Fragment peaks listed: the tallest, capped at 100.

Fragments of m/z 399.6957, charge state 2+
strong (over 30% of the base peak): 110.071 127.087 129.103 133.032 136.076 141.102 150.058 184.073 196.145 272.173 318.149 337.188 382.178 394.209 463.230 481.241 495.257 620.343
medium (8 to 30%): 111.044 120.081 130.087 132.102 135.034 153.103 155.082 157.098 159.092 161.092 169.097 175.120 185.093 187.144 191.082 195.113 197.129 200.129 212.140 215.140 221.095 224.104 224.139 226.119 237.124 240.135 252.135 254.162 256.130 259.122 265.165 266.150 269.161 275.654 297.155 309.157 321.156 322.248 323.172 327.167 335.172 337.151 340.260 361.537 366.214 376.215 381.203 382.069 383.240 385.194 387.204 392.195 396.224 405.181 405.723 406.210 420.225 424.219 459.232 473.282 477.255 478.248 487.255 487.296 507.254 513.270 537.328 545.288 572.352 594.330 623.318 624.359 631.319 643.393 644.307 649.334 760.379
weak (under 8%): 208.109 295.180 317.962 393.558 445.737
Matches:
1) GPPAASPAM, near certain, 99%
Molecular formula: C34H55N9O11S
Error: +3.3 ppm
Explained intensity: 37%
Bond coverage: 7 of 8
Protein's organism: Homo sapiens
Neutral mass: 797.377 Da
Order not fixed by the main ion series: G1-P2
Annotated peaks: a_2 = 127.087; y_1 = 150.058; b_2 = 155.082; y_2 = 221.095; a_3 = 224.139; internal PAA = 240.135; b_3 = 252.135; internal ASP = 256.130; internal PPA = 266.150; y_3 = 318.149; b_4 = 323.172; internal PAAS = 327.167; internal PPAA = 337.188; a_5 = 366.214; b_5 = 394.209; y_4 = 405.181; internal PPAAS = 424.219; b_6-H2O = 463.230; b_6 = 481.241; internal PAASPA = 495.257; b_8-H2O = 631.319; y_7 = 644.307; b_8 = 649.334

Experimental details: The sample is from Homo sapiens. Recorded for this sample: material: primary tumor tissue (colon); clinical group: gastrointestinal stromal tumor; extract: HLA class I peptides (W6/32 immunoprecipitation). Undigested sample; no protease applied. Data were collected on Orbitrap Ascend.